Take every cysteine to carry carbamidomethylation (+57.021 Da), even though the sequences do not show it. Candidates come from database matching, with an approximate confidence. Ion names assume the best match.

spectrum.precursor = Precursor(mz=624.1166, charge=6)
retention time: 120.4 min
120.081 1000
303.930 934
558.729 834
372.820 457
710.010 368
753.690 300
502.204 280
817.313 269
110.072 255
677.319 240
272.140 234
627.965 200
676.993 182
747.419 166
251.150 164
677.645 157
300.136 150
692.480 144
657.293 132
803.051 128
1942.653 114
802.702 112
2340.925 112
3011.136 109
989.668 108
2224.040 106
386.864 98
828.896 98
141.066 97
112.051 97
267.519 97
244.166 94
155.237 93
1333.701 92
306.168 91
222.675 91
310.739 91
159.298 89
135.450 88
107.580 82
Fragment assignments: immonium H (110.072), immonium F (120.081), b2 (251.150), y7²⁺ (502.204), b17³⁺ (627.965), y5 (657.293), b18³⁺ (676.993), b19³⁺ (710.010), y6 (817.313)
Match: HLYTADMFTHGIQSAAHFVM[+15.9949]FFAPWCGHCQR (35%); or HLYTADM[+15.9949]FTHGIQSAAHFVMFFAPWCGHCQR (25%)
Same sequence; the site is what is uncertain.

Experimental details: The sample was obtained from Mus musculus. Conditions of this sample: genotype: wild type; health: healthy. Cleaved with trypsin. The instrument was Q Exactive HF-X, and the fragmentation method was HCD.